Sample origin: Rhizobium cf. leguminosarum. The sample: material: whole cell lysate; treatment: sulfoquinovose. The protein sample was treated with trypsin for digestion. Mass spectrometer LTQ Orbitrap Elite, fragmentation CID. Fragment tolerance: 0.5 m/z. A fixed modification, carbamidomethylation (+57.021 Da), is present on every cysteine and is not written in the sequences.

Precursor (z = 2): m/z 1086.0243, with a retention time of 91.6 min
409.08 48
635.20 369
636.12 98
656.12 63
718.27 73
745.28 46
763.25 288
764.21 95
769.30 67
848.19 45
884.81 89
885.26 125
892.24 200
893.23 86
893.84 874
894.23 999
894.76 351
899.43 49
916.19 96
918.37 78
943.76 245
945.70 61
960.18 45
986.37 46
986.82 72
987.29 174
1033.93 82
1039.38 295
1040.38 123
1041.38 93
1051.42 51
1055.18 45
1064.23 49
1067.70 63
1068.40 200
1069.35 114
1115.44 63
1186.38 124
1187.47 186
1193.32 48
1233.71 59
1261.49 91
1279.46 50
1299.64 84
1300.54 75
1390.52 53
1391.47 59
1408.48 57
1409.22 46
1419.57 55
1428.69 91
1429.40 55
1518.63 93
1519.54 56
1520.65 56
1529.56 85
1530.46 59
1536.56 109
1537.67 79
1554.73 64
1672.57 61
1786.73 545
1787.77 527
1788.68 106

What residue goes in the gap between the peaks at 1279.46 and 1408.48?
The separation is 129.02, consistent with glutamate (E) at residue mass 129.04.

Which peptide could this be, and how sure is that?
- VVSVPCTELFFEQPEAYR 99%

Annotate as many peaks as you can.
[(409.08, "y(3)"), (635.20, "y(5)"), (763.25, "y(6)"), (892.24, "y(7)"), (1039.38, "y(8)"), (1186.38, "y(9)"), (1299.64, "y(10)"), (1428.69, "y(11)"), (1529.56, "y(12)"), (1786.73, "y(14)"), (894.23, "y(14)^2"), (943.76, "y(15)^2"), (987.29, "y(16)^2"), (1279.46, "b(11)"), (1408.48, "b(12)"), (1536.56, "b(13)"), (745.28, "y(6)-H2O"), (1672.57, "y(13)-NH3"), (884.81, "y(14)-H2O^2"), (1115.44, "b(10)-NH3"), (1261.49, "b(11)-H2O"), (1390.52, "b(12)-H2O"), (1518.63, "b(13)-H2O"), (636.12, "y(5) isotope"), (764.21, "y(6) isotope"), (893.23, "y(7) isotope"), (1040.38, "y(8) isotope"), (1300.54, "y(10) isotope"), (1530.46, "y(12) isotope"), (1537.67, "b(13) isotope"), (1787.77, "y(14) isotope")]